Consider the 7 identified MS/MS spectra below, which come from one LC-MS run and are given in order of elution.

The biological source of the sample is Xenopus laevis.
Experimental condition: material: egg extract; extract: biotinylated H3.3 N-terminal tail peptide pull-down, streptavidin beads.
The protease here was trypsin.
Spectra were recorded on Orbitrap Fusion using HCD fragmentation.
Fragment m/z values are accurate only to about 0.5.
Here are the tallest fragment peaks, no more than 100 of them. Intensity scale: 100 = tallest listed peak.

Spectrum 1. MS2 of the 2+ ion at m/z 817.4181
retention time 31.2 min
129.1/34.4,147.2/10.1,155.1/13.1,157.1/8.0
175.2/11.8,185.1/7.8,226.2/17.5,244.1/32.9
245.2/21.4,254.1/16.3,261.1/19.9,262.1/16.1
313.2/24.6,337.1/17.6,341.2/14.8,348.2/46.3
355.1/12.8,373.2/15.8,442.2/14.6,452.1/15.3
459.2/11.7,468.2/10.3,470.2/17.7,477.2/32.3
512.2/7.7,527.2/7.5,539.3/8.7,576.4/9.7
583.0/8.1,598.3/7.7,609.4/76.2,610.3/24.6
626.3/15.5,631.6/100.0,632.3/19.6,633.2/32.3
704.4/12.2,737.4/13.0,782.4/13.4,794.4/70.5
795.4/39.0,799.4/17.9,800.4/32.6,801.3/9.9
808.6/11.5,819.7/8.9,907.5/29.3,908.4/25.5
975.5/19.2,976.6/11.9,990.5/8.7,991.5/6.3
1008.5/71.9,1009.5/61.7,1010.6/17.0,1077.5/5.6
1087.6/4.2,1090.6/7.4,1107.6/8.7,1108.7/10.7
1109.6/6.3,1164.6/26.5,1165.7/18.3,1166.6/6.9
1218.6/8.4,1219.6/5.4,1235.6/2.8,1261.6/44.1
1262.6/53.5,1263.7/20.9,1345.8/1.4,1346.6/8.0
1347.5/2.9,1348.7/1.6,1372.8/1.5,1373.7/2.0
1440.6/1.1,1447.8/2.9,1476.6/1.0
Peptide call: AGDEPGVTLGQPHLSR
Conf.: 99%
Matched peaks: 175.2 y_1 | 262.1 y_2 | 512.2 y_4 | 609.4 y_5 | 737.4 y_6 | 794.4 y_7 | 907.5 y_8 | 1008.5 y_9 | 1107.6 y_10 | 1164.6 y_11 | 583.0 y_11^2 | 1261.6 y_12 | 631.6 y_12^2 | 782.4 y_15^2 | 129.1 b_2 | 244.1 b_3 | 373.2 b_4 | 470.2 b_5 | 527.2 b_6 | 626.3 b_7 | 157.1 y_1-H2O | 990.5 y_9-H2O | 1090.6 y_10-NH3 | 1373.7 y_13-NH3 | 226.2 b_3-H2O | 355.1 b_4-H2O | 452.1 b_5-H2O | 442.2 a_5 | 598.3 a_7 | 808.6 prec-H2O^2 | 610.3 y_5 M+1 | 795.4 y_7 M+1 | 1165.7 y_11 M+1

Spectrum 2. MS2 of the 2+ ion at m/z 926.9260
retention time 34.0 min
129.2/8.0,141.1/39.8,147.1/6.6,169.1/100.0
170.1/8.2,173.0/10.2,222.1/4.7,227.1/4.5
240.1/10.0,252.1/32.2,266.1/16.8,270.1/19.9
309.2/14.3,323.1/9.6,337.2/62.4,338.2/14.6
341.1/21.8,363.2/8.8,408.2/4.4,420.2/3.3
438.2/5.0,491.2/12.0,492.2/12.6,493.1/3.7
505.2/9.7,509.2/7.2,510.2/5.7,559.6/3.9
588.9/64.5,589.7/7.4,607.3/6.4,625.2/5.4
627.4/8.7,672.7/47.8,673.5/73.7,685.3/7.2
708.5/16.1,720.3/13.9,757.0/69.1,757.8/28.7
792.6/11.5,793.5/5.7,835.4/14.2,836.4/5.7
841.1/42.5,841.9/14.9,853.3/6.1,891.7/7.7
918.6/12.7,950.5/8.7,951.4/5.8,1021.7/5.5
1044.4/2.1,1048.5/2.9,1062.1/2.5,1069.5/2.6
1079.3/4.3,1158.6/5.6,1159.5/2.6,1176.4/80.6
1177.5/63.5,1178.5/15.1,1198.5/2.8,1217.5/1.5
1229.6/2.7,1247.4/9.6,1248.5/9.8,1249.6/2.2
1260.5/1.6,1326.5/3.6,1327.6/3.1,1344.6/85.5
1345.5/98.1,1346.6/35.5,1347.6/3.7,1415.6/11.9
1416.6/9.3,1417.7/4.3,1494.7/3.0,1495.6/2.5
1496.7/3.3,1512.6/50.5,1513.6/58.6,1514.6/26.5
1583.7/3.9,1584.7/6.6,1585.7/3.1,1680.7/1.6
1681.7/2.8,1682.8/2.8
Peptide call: ATPAPAPAPEDDLDESEK
Conf.: 99%
Matched peaks: 147.1 y_1 | 363.2 y_3 | 492.2 y_4 | 607.3 y_5 | 720.3 y_6 | 835.4 y_7 | 950.5 y_8 | 1079.3 y_9 | 1176.4 y_10 | 588.9 y_10^2 | 1247.4 y_11 | 1344.6 y_12 | 672.7 y_12^2 | 1415.6 y_13 | 708.5 y_13^2 | 1512.6 y_14 | 757.0 y_14^2 | 1583.7 y_15 | 792.6 y_15^2 | 1680.7 y_16 | 841.1 y_16^2 | 173.0 b_2 | 270.1 b_3 | 341.1 b_4 | 438.2 b_5 | 509.2 b_6 | 1158.6 y_10-H2O | 1326.5 y_12-H2O | 1494.7 y_14-H2O | 252.1 b_3-H2O | 323.1 b_4-H2O | 420.2 b_5-H2O | 491.2 b_6-H2O | 493.1 y_4 M+1 | 836.4 y_7 M+1 | 951.4 y_8 M+1 | 1177.5 y_10 M+1 | 1416.6 y_13 M+1 | 1513.6 y_14 M+1

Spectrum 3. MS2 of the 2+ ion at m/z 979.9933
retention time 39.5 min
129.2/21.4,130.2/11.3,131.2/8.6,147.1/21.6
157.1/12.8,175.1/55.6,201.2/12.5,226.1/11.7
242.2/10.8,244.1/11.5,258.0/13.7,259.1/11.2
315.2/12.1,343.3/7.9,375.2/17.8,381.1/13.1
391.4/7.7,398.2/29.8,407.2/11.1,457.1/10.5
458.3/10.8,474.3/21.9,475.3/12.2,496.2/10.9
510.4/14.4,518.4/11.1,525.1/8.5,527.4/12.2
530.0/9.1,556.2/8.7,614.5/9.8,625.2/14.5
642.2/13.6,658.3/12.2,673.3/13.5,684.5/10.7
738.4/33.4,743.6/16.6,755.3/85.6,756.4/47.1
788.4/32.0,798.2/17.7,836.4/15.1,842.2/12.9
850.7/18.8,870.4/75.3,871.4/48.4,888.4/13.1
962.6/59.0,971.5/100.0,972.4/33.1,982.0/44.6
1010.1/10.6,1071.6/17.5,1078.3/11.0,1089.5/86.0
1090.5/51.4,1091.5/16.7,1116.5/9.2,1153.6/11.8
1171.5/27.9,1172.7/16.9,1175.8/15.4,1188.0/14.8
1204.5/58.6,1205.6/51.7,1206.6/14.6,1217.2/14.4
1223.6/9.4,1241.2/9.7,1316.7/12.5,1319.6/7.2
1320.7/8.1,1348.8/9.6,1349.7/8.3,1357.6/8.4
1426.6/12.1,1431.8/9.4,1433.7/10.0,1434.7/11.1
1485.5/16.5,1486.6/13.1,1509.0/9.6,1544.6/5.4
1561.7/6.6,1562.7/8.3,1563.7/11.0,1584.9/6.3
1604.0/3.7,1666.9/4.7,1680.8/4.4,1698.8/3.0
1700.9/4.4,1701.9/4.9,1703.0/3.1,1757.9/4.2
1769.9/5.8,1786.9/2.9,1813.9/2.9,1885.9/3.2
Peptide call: LQRELDDATEANEVLSR
Conf.: 99%
Matched peaks: 175.1 y_1 | 375.2 y_3 | 474.3 y_4 | 788.4 y_7 | 1089.5 y_10 | 1204.5 y_11 | 1319.6 y_12 | 1561.7 y_14 | 242.2 b_2 | 398.2 b_3 | 527.4 b_4 | 755.3 b_6 | 870.4 b_7 | 1171.5 b_10 | 1485.5 b_13 | 1584.9 b_14 | 157.1 y_1-H2O | 244.1 y_2-H2O | 1544.6 y_14-NH3 | 1700.9 y_15-NH3 | 381.1 b_3-NH3 | 738.4 b_6-NH3 | 1153.6 b_10-H2O | 1680.8 b_15-NH3 | 756.4 b_6 M+1 | 871.4 b_7 M+1 | 1090.5 y_10 M+1 | 1172.7 b_10 M+1 | 1205.6 y_11 M+1 | 1486.6 b_13 M+1 | 1701.9 y_15-NH3 M+1

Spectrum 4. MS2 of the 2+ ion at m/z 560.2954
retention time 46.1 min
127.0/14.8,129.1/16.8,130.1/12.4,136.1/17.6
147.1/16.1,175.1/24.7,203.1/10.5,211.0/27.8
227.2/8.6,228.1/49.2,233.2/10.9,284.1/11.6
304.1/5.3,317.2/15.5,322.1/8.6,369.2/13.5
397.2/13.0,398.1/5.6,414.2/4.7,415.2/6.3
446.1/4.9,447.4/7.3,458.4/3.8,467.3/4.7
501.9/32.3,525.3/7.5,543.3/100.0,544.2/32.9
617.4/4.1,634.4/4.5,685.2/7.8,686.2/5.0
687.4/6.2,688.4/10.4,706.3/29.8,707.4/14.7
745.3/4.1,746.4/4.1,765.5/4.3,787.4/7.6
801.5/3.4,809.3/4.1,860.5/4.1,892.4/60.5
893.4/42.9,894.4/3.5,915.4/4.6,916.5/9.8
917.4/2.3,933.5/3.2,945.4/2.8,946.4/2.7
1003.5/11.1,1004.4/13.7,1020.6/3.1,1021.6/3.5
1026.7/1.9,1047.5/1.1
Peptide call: VQWYPEGIK
Conf.: 99%
Matched peaks: 147.1 y_1 | 317.2 y_3 | 446.1 y_4 | 543.3 y_5 | 706.3 y_6 | 892.4 y_7 | 1020.6 y_8 | 228.1 b_2 | 414.2 b_3 | 860.5 b_7 | 129.1 y_1-H2O | 525.3 y_5-H2O | 1003.5 y_8-NH3 | 501.9 y_8-H2O^2 | 211.0 b_2-NH3 | 397.2 b_3-NH3 | 136.1 immonium Y | 544.2 y_5 M+1 | 707.4 y_6 M+1 | 893.4 y_7 M+1

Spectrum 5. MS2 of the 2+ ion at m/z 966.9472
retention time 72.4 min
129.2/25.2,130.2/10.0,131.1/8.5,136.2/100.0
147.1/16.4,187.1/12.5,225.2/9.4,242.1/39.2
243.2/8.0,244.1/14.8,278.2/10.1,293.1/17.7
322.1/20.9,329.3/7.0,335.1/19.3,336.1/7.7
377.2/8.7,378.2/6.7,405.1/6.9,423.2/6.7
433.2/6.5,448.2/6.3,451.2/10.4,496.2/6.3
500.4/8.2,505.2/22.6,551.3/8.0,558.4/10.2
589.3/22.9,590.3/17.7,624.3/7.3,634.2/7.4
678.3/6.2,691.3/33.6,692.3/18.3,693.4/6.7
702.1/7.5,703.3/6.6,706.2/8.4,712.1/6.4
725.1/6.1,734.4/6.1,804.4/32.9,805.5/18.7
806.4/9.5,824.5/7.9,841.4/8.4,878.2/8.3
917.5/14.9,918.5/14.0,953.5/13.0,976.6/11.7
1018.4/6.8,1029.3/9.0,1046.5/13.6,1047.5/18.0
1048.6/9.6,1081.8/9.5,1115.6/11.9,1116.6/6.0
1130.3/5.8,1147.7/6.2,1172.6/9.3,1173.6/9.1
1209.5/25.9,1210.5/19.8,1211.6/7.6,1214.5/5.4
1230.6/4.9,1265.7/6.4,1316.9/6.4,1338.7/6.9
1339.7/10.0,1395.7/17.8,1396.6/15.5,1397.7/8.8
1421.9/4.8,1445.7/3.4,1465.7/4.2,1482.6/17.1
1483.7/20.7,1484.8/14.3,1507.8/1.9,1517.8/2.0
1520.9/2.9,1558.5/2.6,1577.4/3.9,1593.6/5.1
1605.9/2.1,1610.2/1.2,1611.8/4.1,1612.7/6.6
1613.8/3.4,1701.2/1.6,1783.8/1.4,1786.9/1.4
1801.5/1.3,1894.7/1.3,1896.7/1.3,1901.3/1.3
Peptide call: TGYESGEYEILGEGIGMK
Conf.: 99%
Matched peaks: 147.1 y_1 | 278.2 y_2 | 335.1 y_3 | 448.2 y_4 | 505.2 y_5 | 634.2 y_6 | 691.3 y_7 | 804.4 y_8 | 917.5 y_9 | 1046.5 y_10 | 1209.5 y_11 | 1338.7 y_12 | 1395.7 y_13 | 1482.6 y_14 | 1611.8 y_15 | 322.1 b_3 | 451.2 b_4 | 129.2 y_1-H2O | 1465.7 y_14-NH3 | 1593.6 y_15-H2O | 433.2 b_4-H2O | 706.2 b_7-H2O | 423.2 a_4 | 1214.5 a_11 | 136.2 immonium Y | 692.3 y_7 M+1 | 805.5 y_8 M+1 | 1210.5 y_11 M+1 | 1396.6 y_13 M+1

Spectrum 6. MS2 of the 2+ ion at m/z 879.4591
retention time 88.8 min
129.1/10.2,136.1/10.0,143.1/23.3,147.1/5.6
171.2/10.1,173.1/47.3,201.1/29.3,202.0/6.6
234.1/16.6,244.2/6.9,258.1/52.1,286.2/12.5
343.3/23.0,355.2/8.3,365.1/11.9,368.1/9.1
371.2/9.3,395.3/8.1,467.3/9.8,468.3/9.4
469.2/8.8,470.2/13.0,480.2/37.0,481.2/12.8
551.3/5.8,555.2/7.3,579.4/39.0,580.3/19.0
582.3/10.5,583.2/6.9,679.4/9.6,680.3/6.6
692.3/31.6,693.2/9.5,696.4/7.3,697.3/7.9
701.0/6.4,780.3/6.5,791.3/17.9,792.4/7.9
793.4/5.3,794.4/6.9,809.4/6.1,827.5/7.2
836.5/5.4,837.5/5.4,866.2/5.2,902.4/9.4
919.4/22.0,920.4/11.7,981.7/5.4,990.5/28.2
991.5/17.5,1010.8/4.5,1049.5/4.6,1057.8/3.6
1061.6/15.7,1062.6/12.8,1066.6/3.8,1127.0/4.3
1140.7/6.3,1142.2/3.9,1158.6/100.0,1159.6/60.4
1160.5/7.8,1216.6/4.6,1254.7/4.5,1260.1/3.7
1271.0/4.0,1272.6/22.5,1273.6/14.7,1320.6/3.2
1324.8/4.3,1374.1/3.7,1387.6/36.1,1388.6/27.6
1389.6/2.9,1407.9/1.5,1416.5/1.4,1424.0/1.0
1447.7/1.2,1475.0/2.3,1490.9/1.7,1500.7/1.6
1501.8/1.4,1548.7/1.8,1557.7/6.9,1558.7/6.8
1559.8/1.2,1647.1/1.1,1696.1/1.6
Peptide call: SIGIDNPAAQVLVDMSK
Conf.: 99%
Matched peaks: 147.1 y_1 | 234.1 y_2 | 365.1 y_3 | 480.2 y_4 | 579.4 y_5 | 692.3 y_6 | 791.3 y_7 | 919.4 y_8 | 990.5 y_9 | 1061.6 y_10 | 1158.6 y_11 | 1272.6 y_12 | 1387.6 y_13 | 1500.7 y_14 | 1557.7 y_15 | 201.1 b_2 | 258.1 b_3 | 371.2 b_4 | 697.3 b_7 | 1066.6 b_11 | 129.1 y_1-H2O | 902.4 y_8-NH3 | 1140.7 y_11-H2O | 1254.7 y_12-H2O | 582.3 b_6-H2O | 679.4 b_7-H2O | 1049.5 b_11-NH3 | 173.1 a_2 | 343.3 a_4 | 481.2 y_4 M+1 | 580.3 y_5 M+1 | 693.2 y_6 M+1 | 792.4 y_7 M+1 | 920.4 y_8 M+1 | 991.5 y_9 M+1 | 1062.6 y_10 M+1 | 1159.6 y_11 M+1 | 1273.6 y_12 M+1 | 1388.6 y_13 M+1 | 1501.8 y_14 M+1 | 1558.7 y_15 M+1

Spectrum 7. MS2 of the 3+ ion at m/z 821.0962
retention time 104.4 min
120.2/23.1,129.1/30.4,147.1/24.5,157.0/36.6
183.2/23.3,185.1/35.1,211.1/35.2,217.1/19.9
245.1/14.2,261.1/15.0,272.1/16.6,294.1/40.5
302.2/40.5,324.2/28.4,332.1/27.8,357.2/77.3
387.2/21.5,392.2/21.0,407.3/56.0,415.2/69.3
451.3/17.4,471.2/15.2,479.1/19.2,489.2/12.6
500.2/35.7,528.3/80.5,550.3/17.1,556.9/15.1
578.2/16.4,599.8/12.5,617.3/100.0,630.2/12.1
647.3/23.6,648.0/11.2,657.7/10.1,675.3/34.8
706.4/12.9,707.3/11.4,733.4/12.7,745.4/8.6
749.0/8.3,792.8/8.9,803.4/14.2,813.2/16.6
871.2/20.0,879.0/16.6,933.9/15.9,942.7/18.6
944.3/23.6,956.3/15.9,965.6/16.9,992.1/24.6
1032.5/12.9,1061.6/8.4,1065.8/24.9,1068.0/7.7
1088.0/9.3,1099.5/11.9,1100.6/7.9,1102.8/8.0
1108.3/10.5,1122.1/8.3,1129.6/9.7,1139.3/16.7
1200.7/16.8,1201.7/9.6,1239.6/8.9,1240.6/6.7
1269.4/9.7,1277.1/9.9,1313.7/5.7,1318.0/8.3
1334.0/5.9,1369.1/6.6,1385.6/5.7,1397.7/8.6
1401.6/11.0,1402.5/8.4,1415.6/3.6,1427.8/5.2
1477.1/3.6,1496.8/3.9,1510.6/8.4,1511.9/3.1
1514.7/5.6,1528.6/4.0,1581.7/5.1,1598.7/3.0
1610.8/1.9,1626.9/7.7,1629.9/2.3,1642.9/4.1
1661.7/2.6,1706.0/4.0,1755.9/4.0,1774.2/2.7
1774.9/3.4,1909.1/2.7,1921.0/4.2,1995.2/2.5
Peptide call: SPFFVQLEEALTHQNYSIPLK
Conf.: 99%
Matched peaks: 147.1 y_1 | 357.2 y_3 | 1099.5 y_9 | 1200.7 y_10 | 1313.7 y_11 | 657.7 y_11^2 | 1642.9 y_14 | 1755.9 y_15 | 942.7 y_16^2 | 992.1 y_17^2 | 1065.8 y_18^2 | 1139.3 y_19^2 | 185.1 b_2 | 332.1 b_3 | 479.1 b_4 | 578.2 b_5 | 706.4 b_6 | 871.2 b_15^2 | 129.1 y_1-H2O | 1496.8 y_13-NH3 | 1610.8 b_14-NH3 | 157.0 a_2 | 550.3 y_9^2 or a_5 | 120.2 immonium F | 1100.6 y_9 M+1 | 1201.7 y_10 M+1